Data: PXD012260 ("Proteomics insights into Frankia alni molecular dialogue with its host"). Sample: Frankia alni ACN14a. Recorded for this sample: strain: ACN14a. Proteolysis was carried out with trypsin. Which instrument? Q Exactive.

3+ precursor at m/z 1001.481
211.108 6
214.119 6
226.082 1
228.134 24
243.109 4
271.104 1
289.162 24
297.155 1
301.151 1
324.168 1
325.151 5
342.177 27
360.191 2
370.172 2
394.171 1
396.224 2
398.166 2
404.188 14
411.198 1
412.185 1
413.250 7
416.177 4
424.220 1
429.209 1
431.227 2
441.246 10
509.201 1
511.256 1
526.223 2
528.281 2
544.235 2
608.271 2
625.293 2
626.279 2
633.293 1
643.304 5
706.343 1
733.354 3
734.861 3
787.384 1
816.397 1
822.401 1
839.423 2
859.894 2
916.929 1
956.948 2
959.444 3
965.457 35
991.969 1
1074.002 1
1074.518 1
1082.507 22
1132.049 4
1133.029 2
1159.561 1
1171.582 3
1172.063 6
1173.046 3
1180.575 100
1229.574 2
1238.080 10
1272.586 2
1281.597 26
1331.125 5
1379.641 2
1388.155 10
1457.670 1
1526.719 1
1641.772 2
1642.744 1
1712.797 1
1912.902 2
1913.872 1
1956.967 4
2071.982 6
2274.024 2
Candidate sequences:
1) VQNVSDPVYAPNSYGGPAARPELTDDGGR - 99%
Modifications: none
Elemental formula: C128H196N38O46
Theoretical neutral mass: 3001.4166 Da
Explained intensity: 88%
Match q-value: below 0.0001
Protein: Catalase (katA, Q0RKZ4)
Position in protein: 380-408
Protein's organism: Frankia alni
Neutral mass: 3001.421 Da
Order not fixed by the main ion series: V1-Q2, Y9-A10, N12-S13, G16-R20, P21-E22, L23-D25, G27-R29
Fragment ions: 211.108 is b2-NH3, 214.119 is internal NV, 228.134 is b2, 243.109 is internal QN, 289.162 is y3, 297.155 is internal GPAA, 301.151 is internal NVS, 324.168 is b3-H2O, 325.151 is b3-NH3, 342.177 is b3, 360.191 is internal PVY, 370.172 is internal APNS, 404.188 is y4, 413.250 is a4, 416.177 is internal NVSD, 424.220 is b4-NH3, 429.209 is internal QNVS, 431.227 is internal PVYA, 441.246 is b4, 511.256 is b5-NH3, 528.281 is b5, 625.293 is b6-H2O, 626.279 is b6-NH3, 643.304 is b6, 706.343 is y14++, 733.354 is y7, 734.861 is y15++, 816.397 is y16++, 822.401 is b8-NH3, 839.423 is b8, 916.929 is y18++, 956.948 is y19-NH3++, 959.444 is y9, 965.457 is y19++, 991.969 is y20-H2O++, 1074.002 is y21-NH3++, 1082.507 is y21++, 1132.049 is y22++, 1172.063 is y23-NH3++, 1180.575 is y23++, 1229.574 is y24-NH3++, 1238.080 is y24++, 1272.586 is y25-H2O++, 1281.597 is y25++, 1331.125 is y26++, 1379.641 is y27-NH3++, 1388.155 is y27++